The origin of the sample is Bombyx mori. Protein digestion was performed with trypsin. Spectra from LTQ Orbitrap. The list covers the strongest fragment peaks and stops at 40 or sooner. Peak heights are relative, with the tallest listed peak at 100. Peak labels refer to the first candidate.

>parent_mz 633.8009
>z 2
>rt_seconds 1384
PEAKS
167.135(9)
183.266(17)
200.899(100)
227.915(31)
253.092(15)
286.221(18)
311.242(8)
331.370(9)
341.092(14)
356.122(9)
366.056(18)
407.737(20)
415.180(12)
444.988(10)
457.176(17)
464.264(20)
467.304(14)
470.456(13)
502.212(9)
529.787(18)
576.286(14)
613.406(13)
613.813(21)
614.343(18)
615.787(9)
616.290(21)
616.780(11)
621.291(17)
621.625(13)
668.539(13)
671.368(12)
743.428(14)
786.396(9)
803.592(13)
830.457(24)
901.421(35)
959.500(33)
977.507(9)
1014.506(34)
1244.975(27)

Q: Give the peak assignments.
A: y6 (671.37); y7 (786.40); y8 (901.42); y9 (1014.51); y10^2+ (576.29); b2 (253.09)

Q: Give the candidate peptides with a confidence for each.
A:
* DHLDN(deam)NPALEK [95%]

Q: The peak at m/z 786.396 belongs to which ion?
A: The m/z 786.396 peak is y7, meaning the last 7 residues (NNPALEK), charge 1+.

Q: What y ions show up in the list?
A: y6, y7, y8, y9 and y10.

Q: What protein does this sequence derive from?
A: 60S acidic ribosomal protein P0 (RpP0, Q5UAU1), residues 67 to 77 (other genes whose proteins hold it: 1).

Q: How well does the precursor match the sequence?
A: Theoretical m/z 633.8017; mass error -1.2 ppm.